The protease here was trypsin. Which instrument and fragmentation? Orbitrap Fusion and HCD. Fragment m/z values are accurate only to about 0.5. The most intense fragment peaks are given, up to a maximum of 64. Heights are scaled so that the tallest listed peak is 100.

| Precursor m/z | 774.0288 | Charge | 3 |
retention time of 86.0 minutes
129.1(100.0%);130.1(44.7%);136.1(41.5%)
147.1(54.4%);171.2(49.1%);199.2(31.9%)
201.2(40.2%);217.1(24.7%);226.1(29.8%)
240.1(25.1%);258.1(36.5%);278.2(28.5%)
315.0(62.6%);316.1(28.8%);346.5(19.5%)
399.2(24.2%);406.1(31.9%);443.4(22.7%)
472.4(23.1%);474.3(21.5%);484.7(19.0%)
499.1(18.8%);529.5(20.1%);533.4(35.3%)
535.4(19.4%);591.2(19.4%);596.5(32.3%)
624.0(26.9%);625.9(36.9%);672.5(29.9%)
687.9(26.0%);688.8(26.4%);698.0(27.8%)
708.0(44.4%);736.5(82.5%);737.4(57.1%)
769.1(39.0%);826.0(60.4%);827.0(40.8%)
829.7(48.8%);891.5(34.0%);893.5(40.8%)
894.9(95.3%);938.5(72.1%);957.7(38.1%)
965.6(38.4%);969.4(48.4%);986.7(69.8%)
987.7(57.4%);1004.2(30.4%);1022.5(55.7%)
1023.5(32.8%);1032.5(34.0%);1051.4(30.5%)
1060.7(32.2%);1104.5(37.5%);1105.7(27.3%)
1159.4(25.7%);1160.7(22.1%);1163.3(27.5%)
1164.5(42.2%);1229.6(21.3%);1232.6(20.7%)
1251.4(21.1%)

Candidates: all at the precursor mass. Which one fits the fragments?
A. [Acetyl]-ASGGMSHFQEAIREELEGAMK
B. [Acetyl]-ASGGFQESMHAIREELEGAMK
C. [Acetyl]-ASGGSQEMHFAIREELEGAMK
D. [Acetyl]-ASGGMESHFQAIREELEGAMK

A - [Acetyl]-ASGGMSHFQEAIREELEGAMK.

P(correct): 99%
Annotation: 129.1 [y1-H2O] | 147.1 [y1] | 201.2 [b2] | 240.1 [b3-H2O] | 258.1 [b3] | 278.2 [y2] | 315.0 [b4] | 406.1 [y4] | 472.4 [b13³⁺] | 535.4 [y5] | 624.0 [y11²⁺] | 625.9 [y16³⁺] | 688.8 [y12²⁺ or y18³⁺] | 708.0 [b13²⁺] | 736.5 [y20³⁺] | 826.0 [y14²⁺] | 893.5 [b16²⁺] | 894.9 [y15²⁺] | 986.7 [b18²⁺] | 1060.7 [y19²⁺] | 1229.6 [y11-NH3]